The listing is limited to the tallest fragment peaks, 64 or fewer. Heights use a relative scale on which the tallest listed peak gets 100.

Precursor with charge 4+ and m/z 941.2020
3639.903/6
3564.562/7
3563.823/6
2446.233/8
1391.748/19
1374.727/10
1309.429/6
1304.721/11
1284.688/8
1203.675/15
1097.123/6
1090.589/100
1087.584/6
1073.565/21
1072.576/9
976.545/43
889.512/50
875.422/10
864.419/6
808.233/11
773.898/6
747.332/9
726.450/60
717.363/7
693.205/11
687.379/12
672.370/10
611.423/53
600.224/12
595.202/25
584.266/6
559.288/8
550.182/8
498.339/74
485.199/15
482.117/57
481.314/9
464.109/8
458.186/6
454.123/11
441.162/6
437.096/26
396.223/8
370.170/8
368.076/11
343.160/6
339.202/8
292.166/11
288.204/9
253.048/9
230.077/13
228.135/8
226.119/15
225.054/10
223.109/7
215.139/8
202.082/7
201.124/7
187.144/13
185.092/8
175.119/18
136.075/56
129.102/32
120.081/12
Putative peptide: C[+47.9847]TDNLDDPSNADVYKPQLGYISTLNSYDLPILR - 0.85
Modified residues: trioxidation on C1 | Calculated mass: 3760.7778 Da | Matched intensity: 83% | Bonds covered: 16 of 32 | Stretches of unproven order: C1-T2, D6-A11, D12-I21, P30-I31
Ion assignments: [(175.119, "y1"), (288.204, "y2"), (498.339, "y4"), (611.423, "y5"), (726.450, "y6"), (889.512, "y7"), (976.545, "y8"), (1090.589, "y9"), (1203.675, "y10"), (1304.721, "y11"), (1391.748, "y12"), (1284.688, "y22^2+"), (253.048, "b2"), (368.076, "b3"), (482.117, "b4"), (595.202, "b5"), (481.314, "y4-NH3"), (1072.576, "y9-H2O"), (1073.565, "y9-NH3"), (1374.727, "y12-NH3"), (687.379, "y12-H2O^2+"), (464.109, "b4-H2O"), (693.205, "b6-NH3"), (808.233, "b7-NH3"), (225.054, "a2"), (454.123, "a4"), (185.092, "internal PS"), (187.144, "internal TL-CO"), (201.124, "internal IS"), (202.082, "internal SN"), (215.139, "internal TL"), (226.119, "internal PQ"), (228.135, "internal NL"), (230.077, "internal DN"), (292.166, "internal YK"), (339.202, "internal PQL"), (343.160, "internal DNL"), (370.170, "internal PSNA"), (396.223, "internal PQLG"), (458.186, "internal DNLD"), (485.199, "internal PSNAD"), (559.288, "internal PQLGY"), (584.266, "internal PSNADV"), (672.370, "internal PQLGYI"), (136.075, "Y immonium")]

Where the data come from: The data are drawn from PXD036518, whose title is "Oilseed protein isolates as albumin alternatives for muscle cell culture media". Alkaline extraction (pH 12.5), acid precipitation (pH 4.5), resolubilization at pH 7.2, 3 kDa ultrafiltration; DTT/IAA, S-trap trypsin digestion; nanoLC C18 100-min gradient, Orbitrap Exploris 480 DDA. The sample: organism: Brassica napus; material: rapeseed protein isolate; extract: alkaline extraction, acid precipitation, soluble at pH 7.2, ultrafiltration 3 kDa. enzyme=trypsin. Acquisition: HCD on Orbitrap Exploris 480.